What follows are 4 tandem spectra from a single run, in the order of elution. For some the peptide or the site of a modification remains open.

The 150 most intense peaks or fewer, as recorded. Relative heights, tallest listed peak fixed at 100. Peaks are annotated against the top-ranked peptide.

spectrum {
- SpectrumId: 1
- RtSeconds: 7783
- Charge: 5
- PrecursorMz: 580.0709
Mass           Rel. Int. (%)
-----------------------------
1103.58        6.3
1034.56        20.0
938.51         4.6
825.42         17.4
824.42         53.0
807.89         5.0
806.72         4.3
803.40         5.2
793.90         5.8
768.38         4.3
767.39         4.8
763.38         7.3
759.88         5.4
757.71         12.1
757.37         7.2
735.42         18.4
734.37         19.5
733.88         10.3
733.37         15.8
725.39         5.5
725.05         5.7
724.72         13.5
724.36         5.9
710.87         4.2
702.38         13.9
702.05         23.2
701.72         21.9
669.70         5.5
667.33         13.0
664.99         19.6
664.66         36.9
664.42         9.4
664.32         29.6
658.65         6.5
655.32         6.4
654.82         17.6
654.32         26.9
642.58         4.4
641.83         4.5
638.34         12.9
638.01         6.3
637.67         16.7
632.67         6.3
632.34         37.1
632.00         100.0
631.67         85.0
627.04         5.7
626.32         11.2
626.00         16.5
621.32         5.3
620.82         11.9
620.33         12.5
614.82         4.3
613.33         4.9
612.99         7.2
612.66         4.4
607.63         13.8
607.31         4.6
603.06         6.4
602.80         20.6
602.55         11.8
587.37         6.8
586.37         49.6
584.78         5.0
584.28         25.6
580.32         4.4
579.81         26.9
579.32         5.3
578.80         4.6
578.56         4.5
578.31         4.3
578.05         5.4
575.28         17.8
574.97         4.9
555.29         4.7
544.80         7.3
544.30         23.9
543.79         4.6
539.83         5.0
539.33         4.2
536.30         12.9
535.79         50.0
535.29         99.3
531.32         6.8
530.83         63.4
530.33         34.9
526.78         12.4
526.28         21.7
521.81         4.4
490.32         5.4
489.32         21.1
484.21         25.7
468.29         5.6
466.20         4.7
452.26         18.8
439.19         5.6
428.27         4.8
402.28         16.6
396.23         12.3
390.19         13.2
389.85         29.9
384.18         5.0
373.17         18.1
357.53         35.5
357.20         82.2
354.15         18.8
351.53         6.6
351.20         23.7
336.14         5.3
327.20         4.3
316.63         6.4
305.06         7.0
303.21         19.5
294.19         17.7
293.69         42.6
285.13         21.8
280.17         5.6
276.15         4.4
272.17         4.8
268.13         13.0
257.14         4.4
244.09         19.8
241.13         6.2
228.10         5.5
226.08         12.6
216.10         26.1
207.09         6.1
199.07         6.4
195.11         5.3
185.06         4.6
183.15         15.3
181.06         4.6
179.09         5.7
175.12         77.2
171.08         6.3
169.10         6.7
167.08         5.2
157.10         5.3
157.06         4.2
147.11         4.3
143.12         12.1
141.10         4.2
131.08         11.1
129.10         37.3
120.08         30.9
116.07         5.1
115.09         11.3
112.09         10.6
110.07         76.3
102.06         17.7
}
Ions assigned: 175.12 (y1 +R), 303.21 (y2 +K), 402.28 (y3 +V), 489.32 (y4 +S), 586.37 (y5 +P), 293.69 (y5 2+), 584.28 (y9 2+), 389.85 (y9 3+), 607.63 (y15 3+), 664.32 (y17 3+ +GL), 734.37 (y19 3+ +PI), 244.09 (b2 +NE), 535.29 (y9-H3PO4 2+), 575.28 (y9-H2O 2+), 733.37 (y13-H3PO4 2+), 226.08 (b2-H2O), 216.10 (a2), 468.29 (int(LTRP)), 102.06 (imm(E)), 110.07 (imm(H)), 112.09 (imm(R-NH3)), 120.08 (imm(F)), 294.19 (y5 2+ isotope), 390.19 (y9 3+ isotope), 490.32 (y4 isotope), 535.79 (y9-H3PO4 2+ isotope), 536.30 (y9-H3PO4 2+ 2nd isotope), 584.78 (y9 2+ isotope), 587.37 (y5 isotope), 664.66 (y17 3+ isotope), 664.99 (y17 3+ 2nd isotope), 733.88 (y13-H3PO4 2+ isotope)
Interpretation: NEFHS[Phospho]PIGLTRPSPDERES[Phospho]PSVKR with an M+1 precursor (80%); NEFHS[Phospho]PIGLTRPS[Phospho]PDERESPSVKR with an M+1 precursor (10%)
Localization is not certain.
Measured neutral mass: 2895.318 Da (M+1 peak)

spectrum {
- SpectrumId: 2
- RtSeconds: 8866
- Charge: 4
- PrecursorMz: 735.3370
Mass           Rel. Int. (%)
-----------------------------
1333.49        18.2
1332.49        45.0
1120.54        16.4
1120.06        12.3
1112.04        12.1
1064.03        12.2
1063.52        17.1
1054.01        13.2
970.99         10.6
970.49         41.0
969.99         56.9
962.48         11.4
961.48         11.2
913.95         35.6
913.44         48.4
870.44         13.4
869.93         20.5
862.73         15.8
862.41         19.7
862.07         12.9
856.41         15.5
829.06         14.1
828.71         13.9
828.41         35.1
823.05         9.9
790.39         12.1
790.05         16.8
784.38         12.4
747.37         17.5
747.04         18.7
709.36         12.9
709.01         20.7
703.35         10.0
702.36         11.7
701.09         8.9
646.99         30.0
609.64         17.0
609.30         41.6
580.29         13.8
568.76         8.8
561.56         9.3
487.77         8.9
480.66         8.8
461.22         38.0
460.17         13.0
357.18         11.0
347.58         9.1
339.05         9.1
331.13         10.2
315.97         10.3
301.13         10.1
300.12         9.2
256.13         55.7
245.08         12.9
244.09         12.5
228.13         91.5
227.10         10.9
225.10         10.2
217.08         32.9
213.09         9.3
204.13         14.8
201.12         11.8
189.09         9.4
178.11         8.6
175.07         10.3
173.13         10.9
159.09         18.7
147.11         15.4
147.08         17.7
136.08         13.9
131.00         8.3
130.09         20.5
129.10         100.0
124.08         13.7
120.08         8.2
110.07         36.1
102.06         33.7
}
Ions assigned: 147.11 (y1 +K), 204.13 (y2 +G), 461.22 (y4 +PC[Carbamidomethyl]), 869.93 (y17 2+), 580.29 (y17 3+), 913.44 (y18 2+ +S), 609.30 (y18 3+), 969.99 (y19 2+ +L), 646.99 (y19 3+), 709.01 (y20 3+ +W), 1120.06 (y21 2+ +N), 747.04 (y21 3+), 790.05 (y22 3+ +E), 828.41 (y23 3+ +D), 175.07 (b2 +SS), 129.10 (y1-H2O), 130.09 (y1-NH3), 961.48 (y19-NH3 2+), 1054.01 (y20-H2O 2+), 256.13 (b3-H2O), 357.18 (b4-H3PO4), 147.08 (a2), 102.06 (imm(E)), 159.09 (imm(W)), 609.64 (y18 3+ isotope), 747.37 (y21 3+ isotope), 790.39 (y22 3+ isotope), 870.44 (y17 2+ isotope), 913.95 (y18 2+ isotope), 970.49 (y19 2+ isotope), 970.99 (y19 2+ 2nd isotope)
Interpretation: SSVT[Phospho]DENWLSPRPASGPSSRPTSPC[Carbamidomethyl]GK with an M+1 precursor (40%); SS[Phospho]VTDENWLSPRPASGPSSRPTSPC[Carbamidomethyl]GK with an M+1 precursor (30%); S[Phospho]SVTDENWLSPRPASGPSSRPTSPC[Carbamidomethyl]GK with an M+1 precursor (20%)
Localization is not certain.
Measured neutral mass: 2937.319 Da (M+1 peak)

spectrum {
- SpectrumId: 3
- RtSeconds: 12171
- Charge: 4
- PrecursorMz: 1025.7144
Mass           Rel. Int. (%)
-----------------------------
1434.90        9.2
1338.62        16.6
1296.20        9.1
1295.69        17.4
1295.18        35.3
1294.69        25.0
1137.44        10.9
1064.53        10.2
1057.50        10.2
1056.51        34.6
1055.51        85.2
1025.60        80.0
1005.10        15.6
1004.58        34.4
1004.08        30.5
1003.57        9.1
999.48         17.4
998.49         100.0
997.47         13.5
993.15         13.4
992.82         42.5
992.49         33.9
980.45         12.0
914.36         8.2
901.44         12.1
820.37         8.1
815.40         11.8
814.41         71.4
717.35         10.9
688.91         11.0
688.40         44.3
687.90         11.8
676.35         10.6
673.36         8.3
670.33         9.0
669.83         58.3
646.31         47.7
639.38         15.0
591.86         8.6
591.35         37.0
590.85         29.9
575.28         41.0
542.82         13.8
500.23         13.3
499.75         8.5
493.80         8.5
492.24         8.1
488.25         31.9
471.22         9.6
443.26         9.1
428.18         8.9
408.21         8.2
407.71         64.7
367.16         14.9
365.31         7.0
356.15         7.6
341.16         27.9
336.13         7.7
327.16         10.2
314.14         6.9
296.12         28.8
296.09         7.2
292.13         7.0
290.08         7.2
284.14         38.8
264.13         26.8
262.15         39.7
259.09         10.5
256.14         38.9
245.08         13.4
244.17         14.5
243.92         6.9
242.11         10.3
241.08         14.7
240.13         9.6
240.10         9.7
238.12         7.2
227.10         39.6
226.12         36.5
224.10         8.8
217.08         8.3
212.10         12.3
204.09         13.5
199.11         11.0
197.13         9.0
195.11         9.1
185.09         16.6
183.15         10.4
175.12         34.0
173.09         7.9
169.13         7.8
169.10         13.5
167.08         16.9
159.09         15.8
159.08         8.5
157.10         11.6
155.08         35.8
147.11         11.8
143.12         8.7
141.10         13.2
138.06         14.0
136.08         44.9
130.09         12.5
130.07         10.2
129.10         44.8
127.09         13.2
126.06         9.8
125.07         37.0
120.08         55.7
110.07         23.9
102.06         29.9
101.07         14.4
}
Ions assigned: 175.12 (y1 +R), 262.15 (y2 +S), 488.25 (y4 +PE), 575.28 (y5 +S), 646.31 (y6 +A), 717.35 (y7 +A), 814.41 (y8 +P), 407.71 (y8 2+), 901.44 (y9 +S), 998.49 (y10 +P), 499.75 (y10 2+), 1055.51 (y11 +G), 669.83 (y13 2+ +PW), 997.47 (b9), 471.22 (y4-NH3), 336.13 (b3-NH3), 980.45 (b9-NH3), 1064.53 (b21-H3PO4 2+), 101.07 (a1), 224.10 (int(GPS-H2O)), 240.13 (int(PAA)), 242.11 (int(GPS)), 327.16 (int(SPAA)), 341.16 (int(PWG)), 102.06 (imm(E)), 110.07 (imm(H)), 120.08 (imm(F)), 159.09 (imm(W)), 408.21 (y8 2+ isotope), 670.33 (y13 2+ isotope), 815.40 (y8 isotope), 999.48 (y10 isotope), 1056.51 (y11 isotope)
Interpretation: QSHFPETLGPPSASS[Phospho]PESPVLAAS[Phospho]PEPWGPSPAASPESR with an M+1 precursor (20%); QSHFPETLGPPSASS[Phospho]PES[Phospho]PVLAASPEPWGPSPAASPESR with an M+1 precursor (20%); QSHFPETLGPPSASSPES[Phospho]PVLAAS[Phospho]PEPWGPSPAASPESR with an M+1 precursor (15%); QSHFPETLGPPS[Phospho]ASS[Phospho]PESPVLAASPEPWGPSPAASPESR with an M+1 precursor (5%)
Localization is not certain.
Measured neutral mass: 4098.828 Da (M+1 peak)

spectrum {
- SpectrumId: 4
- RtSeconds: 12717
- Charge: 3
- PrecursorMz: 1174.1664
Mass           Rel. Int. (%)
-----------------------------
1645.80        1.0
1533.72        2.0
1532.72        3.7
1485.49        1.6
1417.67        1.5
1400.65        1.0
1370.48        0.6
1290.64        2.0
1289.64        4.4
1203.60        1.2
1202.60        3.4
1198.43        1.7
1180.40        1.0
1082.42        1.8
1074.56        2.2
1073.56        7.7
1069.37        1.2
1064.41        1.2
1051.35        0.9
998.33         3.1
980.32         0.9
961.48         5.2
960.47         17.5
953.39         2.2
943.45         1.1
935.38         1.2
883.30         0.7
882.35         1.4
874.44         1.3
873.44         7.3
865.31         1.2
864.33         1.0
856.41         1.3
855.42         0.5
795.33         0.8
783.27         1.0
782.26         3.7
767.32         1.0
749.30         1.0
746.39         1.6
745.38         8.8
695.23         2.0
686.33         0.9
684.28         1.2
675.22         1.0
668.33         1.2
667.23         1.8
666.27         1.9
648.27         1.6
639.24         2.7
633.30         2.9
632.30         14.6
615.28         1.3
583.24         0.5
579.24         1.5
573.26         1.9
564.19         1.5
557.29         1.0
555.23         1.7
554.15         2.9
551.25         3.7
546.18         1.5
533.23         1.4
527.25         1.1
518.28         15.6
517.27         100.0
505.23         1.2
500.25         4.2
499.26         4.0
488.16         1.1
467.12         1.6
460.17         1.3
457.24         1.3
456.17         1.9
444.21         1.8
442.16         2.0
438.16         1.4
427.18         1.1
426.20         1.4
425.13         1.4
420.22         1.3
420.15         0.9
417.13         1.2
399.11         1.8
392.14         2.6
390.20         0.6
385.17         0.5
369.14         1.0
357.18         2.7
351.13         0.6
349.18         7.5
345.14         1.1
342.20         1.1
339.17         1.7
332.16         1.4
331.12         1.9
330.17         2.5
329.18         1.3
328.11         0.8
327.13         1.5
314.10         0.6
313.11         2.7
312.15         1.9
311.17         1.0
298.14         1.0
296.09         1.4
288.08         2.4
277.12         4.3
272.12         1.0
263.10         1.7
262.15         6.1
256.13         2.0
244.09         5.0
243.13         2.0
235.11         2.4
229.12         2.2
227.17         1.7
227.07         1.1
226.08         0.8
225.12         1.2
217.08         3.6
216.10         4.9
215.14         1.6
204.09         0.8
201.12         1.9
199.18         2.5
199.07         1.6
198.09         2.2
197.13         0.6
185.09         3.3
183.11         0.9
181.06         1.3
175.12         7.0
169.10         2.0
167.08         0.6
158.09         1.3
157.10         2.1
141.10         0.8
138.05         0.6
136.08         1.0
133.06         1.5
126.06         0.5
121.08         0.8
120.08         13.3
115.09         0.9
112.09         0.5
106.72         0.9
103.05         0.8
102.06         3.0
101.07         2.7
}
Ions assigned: 175.12 (y1 +R), 262.15 (y2 +S), 349.18 (y3 +S), 420.22 (y4 +A), 517.27 (y5 +P), 632.30 (y6 +D), 745.38 (y7 +L), 873.44 (y8 +Q), 960.47 (y9 +S), 1073.56 (y10 +L), 1202.60 (y11 +E), 1289.64 (y12 +S), 1532.72 (y14 +DQ), 1645.80 (y15 +L), 185.09 (b2 +SP), 554.15 (b5 +S[Phospho]SD), 667.23 (b6 +L), 782.26 (b7 +D), 998.33 (b9 +TD), 1069.37 (b10 +A), 1485.49 (b14), 158.09 (y1-NH3), 332.16 (y3-NH3), 499.26 (y5-H2O), 500.25 (y5-NH3), 615.28 (y6-NH3), 855.42 (y8-H2O), 856.41 (y8-NH3), 943.45 (y9-NH3), 167.08 (b2-H2O), 456.17 (b5-H3PO4), 684.28 (b7-H3PO4), 980.32 (b9-H2O), 1051.35 (b10-H2O), 1180.40 (b11-H2O), 157.10 (a2), 639.24 (a6), 141.10 (int(PA-CO)), 169.10 (int(PA)), 183.11 (int(LS-H2O)), 198.09 (int(QS-H2O)), 199.07 (int(DT-H2O)), 199.18 (int(LL-CO)), 201.12 (int(LS)), 215.14 (int(EL-CO)), 216.10 (int(QS)), 217.08 (int(DT)), 225.12 (int(EL-H2O)), 227.17 (int(LL)), 229.12 (int(DL)), 235.11 (int(DF-CO)), 243.13 (int(EL)), 244.09 (int(DQ)), 256.13 (int(PAS)), 263.10 (int(DF)), 277.12 (int(FE)), 288.08 (int(GDD)), 311.17 (int(LSQ-H2O)), 312.15 (int(LDT-H2O)), 313.11 (int(DQS-H2O)), 327.13 (int(QSE-H2O)), 329.18 (int(LSQ)), 330.17 (int(LDT)), 331.12 (int(DQS)), 342.20 (int(LLD)), 345.14 (int(QSE)), 357.18 (int(LDQ)), 390.20 (int(FEL)), 392.14 (int(DFE)), 417.13 (int(EGDD)), 444.21 (int(LDQS)), 460.17 (int(DQSE)), 467.12 (int(PS[Phospho]SD)), 505.23 (int(DFEL)), 695.23 (int(PS[Phospho]SDLD)), 101.07 (imm(Q)), 102.06 (imm(E)), 112.09 (imm(R-NH3)), 120.08 (imm(F)), 121.08 (imm(F) isotope), 518.28 (y5 isotope), 633.30 (y6 isotope), 746.39 (y7 isotope), 783.27 (b7 isotope), 874.44 (y8 isotope), 961.48 (y9 isotope), 1074.56 (y10 isotope), 1203.60 (y11 isotope), 1290.64 (y12 isotope), 1533.72 (y14 isotope)
Interpretation: SPS[Phospho]SDLDTDAEGDDFELLDQSELSQLDPASSR with an M+1 precursor (40%); SPSS[Phospho]DLDTDAEGDDFELLDQSELSQLDPASSR with an M+1 precursor (40%); S[Phospho]PSSDLDTDAEGDDFELLDQSELSQLDPASSR with an M+1 precursor (15%)
Localization is not certain.
Measured neutral mass: 3519.477 Da (M+1 peak)

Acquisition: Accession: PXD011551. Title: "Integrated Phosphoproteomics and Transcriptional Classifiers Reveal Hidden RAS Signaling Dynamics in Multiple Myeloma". The specimen is from Homo sapiens. Conditions of this sample: health: multiple myeloma; strain: MM.1S; extract: phosphopeptide enrichment (Fe3+-IMAC). Digestion enzyme: trypsin. MS instrument: Q Exactive Plus | fragmentation: HCD.